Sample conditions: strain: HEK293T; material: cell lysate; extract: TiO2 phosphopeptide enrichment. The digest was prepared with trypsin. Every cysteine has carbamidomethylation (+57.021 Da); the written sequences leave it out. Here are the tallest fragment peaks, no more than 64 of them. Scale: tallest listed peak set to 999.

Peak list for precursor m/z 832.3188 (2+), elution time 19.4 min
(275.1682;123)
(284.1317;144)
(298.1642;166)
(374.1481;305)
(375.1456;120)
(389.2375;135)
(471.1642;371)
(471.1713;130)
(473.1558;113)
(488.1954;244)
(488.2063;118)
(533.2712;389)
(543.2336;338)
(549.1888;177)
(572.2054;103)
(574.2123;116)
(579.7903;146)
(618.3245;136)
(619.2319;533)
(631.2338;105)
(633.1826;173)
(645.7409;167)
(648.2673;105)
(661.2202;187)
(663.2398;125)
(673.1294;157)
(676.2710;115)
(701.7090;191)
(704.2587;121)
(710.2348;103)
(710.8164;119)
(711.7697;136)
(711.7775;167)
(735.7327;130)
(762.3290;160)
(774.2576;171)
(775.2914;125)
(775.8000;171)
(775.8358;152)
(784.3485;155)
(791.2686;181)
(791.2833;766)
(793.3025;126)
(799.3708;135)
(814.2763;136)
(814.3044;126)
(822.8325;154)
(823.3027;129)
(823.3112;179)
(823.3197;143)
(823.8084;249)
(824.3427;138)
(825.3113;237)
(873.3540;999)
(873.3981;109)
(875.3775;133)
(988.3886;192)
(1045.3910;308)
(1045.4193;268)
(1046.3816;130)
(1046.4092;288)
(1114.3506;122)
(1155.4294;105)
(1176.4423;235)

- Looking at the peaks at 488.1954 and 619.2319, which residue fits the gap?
  The gap comes to 131.0365. The residue that fits is methionine (M), residue mass 131.0405.

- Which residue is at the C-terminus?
  It is lysine (K).

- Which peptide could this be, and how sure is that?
  GGGAMNMGDPY(ph)GSGGQK (prob. 99%)

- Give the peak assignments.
  y2 = 275.1682; y6 = 533.2712; y8 = 873.3540; y9 = 988.3886; y10 = 1045.3910; y11 = 1176.4423; y12++ = 645.7409; y15++ = 775.2914; b5 = 374.1481; b6 = 488.1954; b7 = 619.2319; b9 = 791.2833; b6-NH3 = 471.1642; b9-NH3 = 774.2576; b11-NH3 = 1114.3506; precursor-H2O++ = 823.3112; precursor-NH3++ = 823.8084; y15++ isotope = 775.8000

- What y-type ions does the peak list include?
  y2, y6, y8, y9, y10, y11, y12 and y15.

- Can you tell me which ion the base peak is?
  The signal at m/z 873.3540 corresponds to y8, namely the last 8 residues (PYGSGGQK), charge 1+.

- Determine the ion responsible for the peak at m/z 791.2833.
  m/z 791.2833: b9, the first 9 residues (GGGAMNMGD), charge 1+.

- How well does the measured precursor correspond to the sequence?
  Theory gives m/z 832.3157; the error is then +3.8 ppm.